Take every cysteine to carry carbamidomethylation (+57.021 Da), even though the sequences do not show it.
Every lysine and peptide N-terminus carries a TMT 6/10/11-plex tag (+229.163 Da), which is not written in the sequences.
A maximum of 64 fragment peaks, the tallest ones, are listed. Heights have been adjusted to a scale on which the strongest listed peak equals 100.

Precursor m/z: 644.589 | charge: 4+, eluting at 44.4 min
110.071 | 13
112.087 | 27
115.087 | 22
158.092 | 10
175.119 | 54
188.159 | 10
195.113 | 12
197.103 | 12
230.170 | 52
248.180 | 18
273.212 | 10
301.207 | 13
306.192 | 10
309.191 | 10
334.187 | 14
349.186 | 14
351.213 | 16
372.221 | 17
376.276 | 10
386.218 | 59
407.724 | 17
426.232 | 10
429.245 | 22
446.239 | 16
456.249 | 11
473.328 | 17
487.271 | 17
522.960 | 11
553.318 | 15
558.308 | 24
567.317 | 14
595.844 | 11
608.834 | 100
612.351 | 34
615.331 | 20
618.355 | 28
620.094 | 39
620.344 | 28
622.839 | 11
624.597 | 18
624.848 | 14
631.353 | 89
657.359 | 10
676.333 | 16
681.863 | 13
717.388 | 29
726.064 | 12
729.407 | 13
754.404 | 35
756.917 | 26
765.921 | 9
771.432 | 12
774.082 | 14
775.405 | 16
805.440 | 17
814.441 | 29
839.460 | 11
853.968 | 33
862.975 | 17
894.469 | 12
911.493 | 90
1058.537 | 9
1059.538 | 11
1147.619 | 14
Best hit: AEGAGRPPPAT(ph)PPRPPPSTSAVR [high, 99%]
Modifications: phosphorylation on T11 | Chemical formula: C106[13C]4H181N33[15N]O35P | Share of listed intensity explained: 66% | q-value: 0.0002 | Source protein: Protein FAM110A (FAM110A, Q9BQ89) | Position in protein: 130-152 | Species: Homo sapiens | Order not fixed by the main ion series: E2-G3, P7-A10, P12-R14, P17-V22
Peak annotations:
* 112.09 = immonium R-NH3
* 158.09 = y1-NH3+
* 175.12 = y1+
* 195.11 = int PP
* 230.17 = intact tag
* 273.21 = a1+
* 301.21 = b1+
* 351.21 = int RPP
* 386.22 = b6++
* 407.72 = y8++
* 426.23 = b7-NH3++
* 456.25 = y9++
* 487.27 = b3+
* 558.31 = b4+
* 567.32 = b10++
* 608.83 = b11-H3PO4++
* 615.33 = b5+
* 620.09 = p-H3PO4++++
* 620.34 = p-H3PO4++++ isotope
* 622.84 = y12-NH3++
* 631.35 = y12++
* 657.36 = b12-H3PO4++
* 717.39 = y7+
* 754.40 = b6-NH3+
* 756.92 = y15-H3PO4++
* 771.43 = b6+
* 805.44 = y16-H3PO4++
* 814.44 = y8+
* 853.97 = y17-H3PO4++
* 894.47 = y9-NH3+
* 911.49 = y9+
* 1147.62 = y11-NH3+

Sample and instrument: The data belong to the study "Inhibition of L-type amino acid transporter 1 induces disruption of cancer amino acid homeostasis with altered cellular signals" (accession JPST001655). The sample was sourced from Homo sapiens. Tryptic phosphopeptides enriched by Fe(III)-IMAC, TMT 10-plex labeled, mixed, high pH C18 fractionated; nano LC-MS/MS on Q Exactive, MS2-based TMT quantitation. The sample: material: biliary tract cancer cells; strain: KKU-213; time: 30 min; extract: Fe(III)-IMAC phosphopeptide enrichment. The sample was digested using trypsin. What were the spectra measured on? Q Exactive.